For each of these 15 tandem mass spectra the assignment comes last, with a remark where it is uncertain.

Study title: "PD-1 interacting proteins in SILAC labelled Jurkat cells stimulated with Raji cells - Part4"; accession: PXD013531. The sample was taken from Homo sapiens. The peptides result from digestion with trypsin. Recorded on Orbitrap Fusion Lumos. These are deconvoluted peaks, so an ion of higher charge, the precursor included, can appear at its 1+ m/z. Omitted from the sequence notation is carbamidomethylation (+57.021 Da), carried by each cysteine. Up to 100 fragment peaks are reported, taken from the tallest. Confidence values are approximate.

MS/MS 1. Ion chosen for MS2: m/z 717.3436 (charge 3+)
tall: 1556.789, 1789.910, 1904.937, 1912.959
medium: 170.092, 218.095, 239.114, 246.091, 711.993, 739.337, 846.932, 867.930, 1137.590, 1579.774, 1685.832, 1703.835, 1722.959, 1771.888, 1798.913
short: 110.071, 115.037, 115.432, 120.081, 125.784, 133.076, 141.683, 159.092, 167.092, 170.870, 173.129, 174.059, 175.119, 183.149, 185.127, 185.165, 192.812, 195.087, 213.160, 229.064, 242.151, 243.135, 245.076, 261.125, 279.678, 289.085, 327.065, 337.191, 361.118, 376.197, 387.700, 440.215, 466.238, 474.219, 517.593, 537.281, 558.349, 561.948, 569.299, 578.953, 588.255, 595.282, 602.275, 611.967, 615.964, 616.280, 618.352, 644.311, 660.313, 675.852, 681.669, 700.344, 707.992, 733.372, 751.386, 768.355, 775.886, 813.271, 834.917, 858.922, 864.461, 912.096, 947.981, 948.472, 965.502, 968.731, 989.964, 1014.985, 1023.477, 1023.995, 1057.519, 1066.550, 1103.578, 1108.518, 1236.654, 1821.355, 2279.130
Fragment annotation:
ion	m/z
imm. H	110.071
y1	185.127
a2	218.095
b2-NH3	229.064
b2	246.091
b3	361.118
int DPLN	440.215
int LHQS	466.238
y4	474.219
y10++	569.299
y5	602.275
y12++	675.852
y13++	733.372
y6	739.337
y15++	846.932
y8-NH3	948.472
y8	965.502
y9	1066.550
y10	1137.590
y11	1236.654
y14	1579.774
y16-H2O	1771.888
y16	1789.910
y17	1904.937
Proposed peptide: NMDPLNDNVATLLHQSSDR(+10) 0.99

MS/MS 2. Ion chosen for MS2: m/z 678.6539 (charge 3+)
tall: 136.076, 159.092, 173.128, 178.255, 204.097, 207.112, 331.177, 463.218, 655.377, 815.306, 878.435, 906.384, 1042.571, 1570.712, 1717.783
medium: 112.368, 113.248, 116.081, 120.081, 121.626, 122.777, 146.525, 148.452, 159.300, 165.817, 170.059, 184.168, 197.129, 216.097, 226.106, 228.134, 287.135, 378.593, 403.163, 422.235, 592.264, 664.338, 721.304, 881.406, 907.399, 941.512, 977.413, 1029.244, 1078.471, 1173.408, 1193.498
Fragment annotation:
ion	m/z
imm. Y	136.076
imm. W	159.092
a2	173.128
int WDT	403.163
y3	463.218
y4	592.264
b6	655.377
y5	721.304
y7	906.384
y8	977.413
y9	1078.471
y10	1193.498
b15-NH3	1717.783
Proposed peptide: TVNLNLWDTAGQEEYDR(+10) 0.99

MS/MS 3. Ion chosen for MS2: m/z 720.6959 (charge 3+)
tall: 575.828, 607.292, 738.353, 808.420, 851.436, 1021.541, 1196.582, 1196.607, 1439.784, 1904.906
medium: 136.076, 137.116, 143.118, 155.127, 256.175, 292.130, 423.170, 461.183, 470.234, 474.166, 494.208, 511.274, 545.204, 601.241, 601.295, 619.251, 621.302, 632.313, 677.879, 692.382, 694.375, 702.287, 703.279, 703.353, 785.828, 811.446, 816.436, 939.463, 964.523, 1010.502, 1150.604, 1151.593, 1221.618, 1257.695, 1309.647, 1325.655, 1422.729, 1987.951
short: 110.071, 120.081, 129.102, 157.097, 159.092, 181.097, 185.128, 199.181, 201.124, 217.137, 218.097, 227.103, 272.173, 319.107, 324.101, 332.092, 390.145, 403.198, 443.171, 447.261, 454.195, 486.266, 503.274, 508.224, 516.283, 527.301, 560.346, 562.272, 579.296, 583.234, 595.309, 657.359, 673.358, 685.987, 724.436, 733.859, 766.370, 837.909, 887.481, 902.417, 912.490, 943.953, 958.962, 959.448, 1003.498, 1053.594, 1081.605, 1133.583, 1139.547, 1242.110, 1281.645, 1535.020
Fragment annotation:
ion	m/z
imm. H	110.071
y1-H2O	137.116
y1	155.127
y2	256.175
b8++	470.234
y4	486.266
y9++	511.274
b5	595.309
y5	601.295
b6	694.375
b13-NH3++	703.353
y13++	733.859
y6	738.353
b7	808.420
b15++	837.909
y7	851.436
b8	939.463
b17-H2O++	943.953
y8	964.523
b9	1010.502
y9	1021.541
b10	1139.547
y11	1221.618
a12	1281.645
b12	1309.647
b13	1422.729
b17	1904.906
b18-H2O	1987.951
Proposed peptide: ER(+10)VEAVNMAEGIIHDTETK(+8) 0.98

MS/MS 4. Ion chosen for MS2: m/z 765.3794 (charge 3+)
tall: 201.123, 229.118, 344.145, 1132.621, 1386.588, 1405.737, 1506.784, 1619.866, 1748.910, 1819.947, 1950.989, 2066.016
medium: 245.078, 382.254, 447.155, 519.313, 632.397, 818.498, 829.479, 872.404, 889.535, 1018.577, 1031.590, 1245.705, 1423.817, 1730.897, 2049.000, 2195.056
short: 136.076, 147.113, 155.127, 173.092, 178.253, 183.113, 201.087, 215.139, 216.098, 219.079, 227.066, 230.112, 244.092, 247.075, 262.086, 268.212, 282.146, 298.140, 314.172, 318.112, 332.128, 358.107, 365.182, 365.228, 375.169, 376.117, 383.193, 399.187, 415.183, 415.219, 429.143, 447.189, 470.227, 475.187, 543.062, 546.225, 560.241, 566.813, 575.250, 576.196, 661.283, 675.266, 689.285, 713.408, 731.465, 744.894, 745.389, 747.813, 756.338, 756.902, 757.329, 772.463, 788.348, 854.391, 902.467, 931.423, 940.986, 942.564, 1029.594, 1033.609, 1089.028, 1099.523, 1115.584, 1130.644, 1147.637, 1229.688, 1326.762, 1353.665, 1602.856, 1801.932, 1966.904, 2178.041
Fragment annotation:
ion	m/z
y1	155.127
int AE-CO	173.092
int AE	201.087
a2	201.123
int LT	215.139
int NE-CO	216.098
int DM-CO	219.079
int ED-H2O	227.066
b2	229.118
int NE	244.092
int ED	245.078
int DM	247.075
int TC	262.086
y2	268.212
int AEL	314.172
int DMA	318.112
int MAE	332.128
b3	344.145
int EDM-H2O	358.107
y3-NH3	365.228
int LTC	375.169
int EDM	376.117
y3	382.254
int AELT	415.219
int EDMA	447.155
a4	447.189
b4	475.187
y4	519.313
b5	546.225
y10++	566.813
y5	632.397
b6	675.266
y6	731.465
y13-H2O++	744.894
y13-NH3++	745.389
b7	788.348
y7	818.498
y8	889.535
y9	1018.577
y19-H2O++	1089.028
y10-NH3	1115.584
y10	1132.621
y11	1245.705
y12	1405.737
y13	1506.784
y14	1619.866
y15-H2O	1730.897
y15	1748.910
y16-H2O	1801.932
y16	1819.947
y17	1950.989
y18-NH3	2049.000
y18	2066.016
y19-NH3	2178.041
y19	2195.056
Proposed peptide: VEDMAELTCLNEASVLHNLK(+8) 0.99

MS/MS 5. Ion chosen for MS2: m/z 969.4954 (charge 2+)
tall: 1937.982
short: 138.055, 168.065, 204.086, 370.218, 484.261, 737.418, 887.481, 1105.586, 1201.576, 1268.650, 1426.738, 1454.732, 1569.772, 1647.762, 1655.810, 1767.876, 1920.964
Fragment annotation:
ion	m/z
y3	370.218
y4	484.261
b7	737.418
b11	1105.586
y10	1201.576
b12	1268.650
a13	1426.738
b13	1454.732
b15	1655.810
y15	1767.876
precursor	1937.982
Proposed peptide: AVTELGR(+10)PAAEYWNSQK(+8) 0.90

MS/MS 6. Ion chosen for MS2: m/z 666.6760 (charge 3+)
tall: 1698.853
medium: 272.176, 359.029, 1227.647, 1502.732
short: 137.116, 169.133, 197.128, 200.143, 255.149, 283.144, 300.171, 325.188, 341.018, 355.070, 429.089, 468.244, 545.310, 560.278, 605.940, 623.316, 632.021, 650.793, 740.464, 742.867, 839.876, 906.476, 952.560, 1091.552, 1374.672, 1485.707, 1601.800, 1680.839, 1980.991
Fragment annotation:
ion	m/z
int PV-CO	169.133
int PV	197.128
a2	272.176
b2	300.171
int PVQ	325.188
y4	468.244
y11++	623.316
y6	740.464
y13-H2O++	742.867
y16++	906.476
y12	1374.672
y13-NH3	1485.707
y13	1502.732
y14	1601.800
y15-H2O	1680.839
y15	1698.853
Proposed peptide: WLPVQESSTDDK(+8)K(+8)PGER(+10) 0.99

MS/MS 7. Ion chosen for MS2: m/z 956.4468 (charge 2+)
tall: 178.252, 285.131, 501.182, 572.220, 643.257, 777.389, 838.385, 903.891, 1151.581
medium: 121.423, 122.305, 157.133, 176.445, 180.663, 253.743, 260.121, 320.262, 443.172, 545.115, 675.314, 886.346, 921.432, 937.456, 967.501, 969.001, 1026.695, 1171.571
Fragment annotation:
ion	m/z
a2	157.133
y5	675.314
y6	838.385
y7	937.456
y9	1151.581
Proposed peptide: ALDSDMQTLVYENYNK(+8) 0.90

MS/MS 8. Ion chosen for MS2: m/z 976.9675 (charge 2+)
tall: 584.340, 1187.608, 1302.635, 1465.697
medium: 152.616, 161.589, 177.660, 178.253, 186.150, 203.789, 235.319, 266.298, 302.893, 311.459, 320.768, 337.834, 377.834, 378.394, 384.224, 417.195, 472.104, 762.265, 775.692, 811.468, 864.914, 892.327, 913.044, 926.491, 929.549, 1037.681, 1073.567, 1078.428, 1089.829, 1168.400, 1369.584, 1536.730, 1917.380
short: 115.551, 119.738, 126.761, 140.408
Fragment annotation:
ion	m/z
y3	384.224
b4	417.195
y5	584.340
y7	811.468
y8	926.491
y9	1073.567
y10	1187.608
y11	1302.635
b12	1369.584
y12	1465.697
y13	1536.730
Proposed peptide: TSIDAYDNFDNISLAQR(+10) 0.99

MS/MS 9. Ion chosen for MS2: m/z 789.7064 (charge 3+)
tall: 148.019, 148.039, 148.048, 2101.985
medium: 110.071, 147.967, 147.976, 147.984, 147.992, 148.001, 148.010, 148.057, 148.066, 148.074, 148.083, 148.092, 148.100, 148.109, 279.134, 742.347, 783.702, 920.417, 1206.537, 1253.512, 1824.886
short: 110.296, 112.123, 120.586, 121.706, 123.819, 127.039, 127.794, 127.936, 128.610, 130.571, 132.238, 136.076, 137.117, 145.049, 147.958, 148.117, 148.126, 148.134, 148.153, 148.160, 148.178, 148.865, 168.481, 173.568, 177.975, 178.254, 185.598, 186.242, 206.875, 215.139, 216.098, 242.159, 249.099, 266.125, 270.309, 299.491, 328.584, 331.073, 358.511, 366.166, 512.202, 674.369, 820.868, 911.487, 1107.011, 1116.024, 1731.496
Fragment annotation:
ion	m/z
imm. H	110.071
imm. Y	136.076
y1-H2O	137.117
y2	242.159
b2-NH3	249.099
b2	266.125
y7	742.347
precursor-H2O+++	783.702
y11	1206.537
y20	2101.985
Proposed peptide: HQGVMVGMGQK(+8)DSYVGDEAQSK(+8) 0.35 / something unlisted 0.65

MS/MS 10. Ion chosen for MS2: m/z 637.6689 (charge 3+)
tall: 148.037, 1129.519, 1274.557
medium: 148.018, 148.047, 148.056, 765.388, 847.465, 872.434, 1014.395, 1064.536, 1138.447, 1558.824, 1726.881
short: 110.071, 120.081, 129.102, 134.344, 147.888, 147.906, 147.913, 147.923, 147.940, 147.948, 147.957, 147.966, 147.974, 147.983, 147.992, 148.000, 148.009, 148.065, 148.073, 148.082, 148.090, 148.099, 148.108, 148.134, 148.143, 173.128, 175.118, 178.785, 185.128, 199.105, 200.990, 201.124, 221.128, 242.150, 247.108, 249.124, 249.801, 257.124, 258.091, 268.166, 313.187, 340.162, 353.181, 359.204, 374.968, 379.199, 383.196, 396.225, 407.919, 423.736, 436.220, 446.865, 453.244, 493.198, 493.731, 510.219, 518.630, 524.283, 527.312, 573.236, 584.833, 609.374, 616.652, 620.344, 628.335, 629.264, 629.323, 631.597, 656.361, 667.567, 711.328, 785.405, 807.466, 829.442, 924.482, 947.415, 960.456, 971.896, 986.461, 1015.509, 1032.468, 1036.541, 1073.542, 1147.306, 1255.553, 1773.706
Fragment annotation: none made
Proposed peptide: not identified

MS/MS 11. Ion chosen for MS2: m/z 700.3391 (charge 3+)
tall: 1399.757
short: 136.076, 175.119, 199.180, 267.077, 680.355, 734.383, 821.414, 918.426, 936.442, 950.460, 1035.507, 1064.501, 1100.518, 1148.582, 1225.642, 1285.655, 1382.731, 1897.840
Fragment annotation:
ion	m/z
imm. Y	136.076
a2	199.180
y6	734.383
y7	821.414
y8-H2O	918.426
y8	936.442
b8	950.460
y9	1035.507
b9	1064.501
Proposed peptide: LLEAHEEQNVDSYTESVK(+8) 0.90

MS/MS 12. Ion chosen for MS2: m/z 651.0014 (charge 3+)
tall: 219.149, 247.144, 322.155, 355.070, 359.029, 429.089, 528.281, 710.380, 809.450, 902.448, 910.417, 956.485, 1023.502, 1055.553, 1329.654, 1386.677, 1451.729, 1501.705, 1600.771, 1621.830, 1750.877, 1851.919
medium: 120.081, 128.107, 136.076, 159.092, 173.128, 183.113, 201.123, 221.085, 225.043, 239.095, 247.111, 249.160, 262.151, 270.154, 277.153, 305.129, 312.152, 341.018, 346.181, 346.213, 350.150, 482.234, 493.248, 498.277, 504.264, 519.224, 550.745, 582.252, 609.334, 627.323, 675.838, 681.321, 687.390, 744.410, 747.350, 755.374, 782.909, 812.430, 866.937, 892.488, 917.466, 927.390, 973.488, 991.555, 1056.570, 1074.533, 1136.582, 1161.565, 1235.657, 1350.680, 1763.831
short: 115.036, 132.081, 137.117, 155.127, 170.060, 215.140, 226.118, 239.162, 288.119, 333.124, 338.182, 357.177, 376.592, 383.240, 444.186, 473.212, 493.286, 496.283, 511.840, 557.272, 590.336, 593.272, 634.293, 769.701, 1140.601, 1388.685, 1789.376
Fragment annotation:
ion	m/z
imm. Y	136.076
y1-H2O	137.117
y1	155.127
a2	173.128
b2-H2O	183.113
b2	201.123
y2	270.154
int TEG	288.119
b3-H2O	312.152
y4	482.234
y5-NH3	593.272
y11++	675.838
y6	747.350
y13++	782.909
y15-H2O++	866.937
y7	910.417
y16-H2O++	917.466
y8	1023.502
y9	1136.582
y10	1235.657
y11	1350.680
y12	1451.729
y14	1621.830
y15	1750.877
y16	1851.919
Proposed peptide: VTEGLTDVILYHQPDDK(+8) 0.99

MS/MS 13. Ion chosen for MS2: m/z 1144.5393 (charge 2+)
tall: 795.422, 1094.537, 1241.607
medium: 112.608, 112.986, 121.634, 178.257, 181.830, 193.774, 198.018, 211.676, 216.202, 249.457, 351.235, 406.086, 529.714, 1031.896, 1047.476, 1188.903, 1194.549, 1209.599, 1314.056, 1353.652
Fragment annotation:
ion	m/z
y7	795.422
b10	1047.476
y10	1094.537
b11	1194.549
y11	1241.607
Proposed peptide: LPDGSSFTNQFPSDAPLEEAR(+10) 0.60 / something unlisted 0.40

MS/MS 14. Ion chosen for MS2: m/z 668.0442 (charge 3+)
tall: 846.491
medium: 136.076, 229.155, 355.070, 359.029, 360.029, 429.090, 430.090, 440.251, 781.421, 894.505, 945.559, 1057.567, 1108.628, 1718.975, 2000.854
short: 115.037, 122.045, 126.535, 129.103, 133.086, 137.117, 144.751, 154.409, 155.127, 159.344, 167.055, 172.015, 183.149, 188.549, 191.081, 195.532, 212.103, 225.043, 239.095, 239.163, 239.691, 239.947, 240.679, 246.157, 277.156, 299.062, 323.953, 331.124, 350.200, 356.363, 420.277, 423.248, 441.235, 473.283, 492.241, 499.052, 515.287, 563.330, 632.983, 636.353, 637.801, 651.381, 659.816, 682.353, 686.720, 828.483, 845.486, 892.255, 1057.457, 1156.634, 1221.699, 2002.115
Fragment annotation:
ion	m/z
imm. Y	136.076
y1-H2O	137.117
y1	155.127
int IY	277.156
y3	420.277
y8++	473.283
int PLTDK(+8)	563.330
y5	636.353
b6	682.353
b7	781.421
y7-H2O	828.483
y7	846.491
b8	894.505
y8	945.559
b9	1057.567
y9	1108.628
b10	1156.634
y10	1221.699
b15	1718.975
precursor	2002.115
Proposed peptide: M(ox)K(+8)PLMGVIYVPLTDK(+8)EK(+8) 0.80 / MK(+8)PLM(ox)GVIYVPLTDK(+8)EK(+8) 0.20
The site of the modification is ambiguous.

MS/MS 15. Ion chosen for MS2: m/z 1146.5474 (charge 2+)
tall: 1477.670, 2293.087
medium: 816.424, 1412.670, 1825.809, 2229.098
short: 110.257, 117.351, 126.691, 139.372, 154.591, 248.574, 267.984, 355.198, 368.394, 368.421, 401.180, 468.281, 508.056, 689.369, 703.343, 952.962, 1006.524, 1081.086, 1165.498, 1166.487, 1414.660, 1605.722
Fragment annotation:
ion	m/z
b5	468.281
b8	816.424
y10	1165.498
y13-CH4SO	1412.670
Proposed peptide: IPSAVGYQPTLATDM(ox)GTMQER(+10) 0.35 / IPSAVGYQPTLATDMGTM(ox)QER(+10) 0.25 / something unlisted 0.40
The site of the modification is ambiguous.